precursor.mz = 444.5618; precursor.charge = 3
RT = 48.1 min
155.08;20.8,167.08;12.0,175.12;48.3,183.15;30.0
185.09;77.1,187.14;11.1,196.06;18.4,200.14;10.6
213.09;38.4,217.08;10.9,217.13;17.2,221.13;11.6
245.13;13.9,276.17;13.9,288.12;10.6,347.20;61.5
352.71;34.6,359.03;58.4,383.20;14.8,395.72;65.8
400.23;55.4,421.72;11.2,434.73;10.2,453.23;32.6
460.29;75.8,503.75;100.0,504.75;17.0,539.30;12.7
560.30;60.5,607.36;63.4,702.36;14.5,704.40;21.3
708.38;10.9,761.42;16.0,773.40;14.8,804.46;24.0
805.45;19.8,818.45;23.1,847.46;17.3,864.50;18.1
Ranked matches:
1. DPLTDAYRPGGR[+14.0157] (20%)
2. DPLTDAYR[+14.0157]PGGR (5%)
Observed mass: 1330.664 Da
Peaks accounted for for the first candidate: {"400.23": "y4", "395.72": "y7++ +AYR", "453.23": "y8++ +D", "503.75": "y9++ +T", "560.30": "y10++ +L", "213.09": "b2 +DP", "383.20": "y4-NH3", "539.30": "y5-NH3", "702.36": "y6-NH3", "773.40": "y7-NH3", "185.09": "a2", "155.08": "internal PG", "217.08": "internal TD", "288.12": "internal TDA"}

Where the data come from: Sample from Nitrospira marina Nb-295. Conditions of this sample: strain: Nb-295; material: cells. The sample was digested using trypsin. Instrument | Q Exactive.